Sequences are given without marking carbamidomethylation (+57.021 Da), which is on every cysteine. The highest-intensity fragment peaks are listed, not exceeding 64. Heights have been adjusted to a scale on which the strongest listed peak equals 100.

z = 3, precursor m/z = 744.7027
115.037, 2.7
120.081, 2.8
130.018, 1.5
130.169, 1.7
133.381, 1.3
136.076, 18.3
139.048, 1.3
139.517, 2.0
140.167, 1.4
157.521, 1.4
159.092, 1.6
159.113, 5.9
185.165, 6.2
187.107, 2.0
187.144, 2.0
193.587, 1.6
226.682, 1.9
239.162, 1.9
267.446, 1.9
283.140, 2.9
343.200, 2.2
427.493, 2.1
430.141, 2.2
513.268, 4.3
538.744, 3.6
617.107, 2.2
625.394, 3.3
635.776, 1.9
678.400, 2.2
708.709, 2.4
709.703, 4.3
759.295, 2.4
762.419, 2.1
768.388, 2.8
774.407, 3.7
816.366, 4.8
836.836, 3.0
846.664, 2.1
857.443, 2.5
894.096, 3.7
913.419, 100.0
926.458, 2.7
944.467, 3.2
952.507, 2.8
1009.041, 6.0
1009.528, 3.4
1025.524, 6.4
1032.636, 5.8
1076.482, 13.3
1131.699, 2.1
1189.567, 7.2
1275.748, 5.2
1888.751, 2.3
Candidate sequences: {"SVNSLDGLASVLYPGCDTLDK[+8.0142]": 0.90}
PTMs: a heavy SILAC label on K21; Share of listed intensity explained: 63%; Species: Homo sapiens; Measured neutral mass: 2231.086 Da
Peak assignments: 136.076 imm. Y; 159.113 a2; 187.107 b2; 283.140 b3-H2O; 430.141 internal PGCD; 538.744 y9^2+; 768.388 b8-H2O; 816.366 y7; 857.443 b9; 913.419 y8; 926.458 b10-H2O; 944.467 b10; 1025.524 b11-H2O; 1076.482 y9; 1189.567 y10

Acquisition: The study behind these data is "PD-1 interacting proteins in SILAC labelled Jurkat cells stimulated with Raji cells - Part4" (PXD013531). Species sampled: Homo sapiens. The study identifies proteins that interact with PD-1 in Jurkat T cells expressing Twin-Strep-tagged PD-1 after contact with SILAC heavy-labelled Raji B cells, expressing or lacking PD-L1, that present the superantigen SEE. Cells were analysed before stimulation and after 2 min of stimulation, in three independent replicates. The proteins underwent trypsin digestion. Analysis was carried out on Orbitrap Fusion Lumos. Fragments with a clear isotope pattern were recalculated as singly charged ions.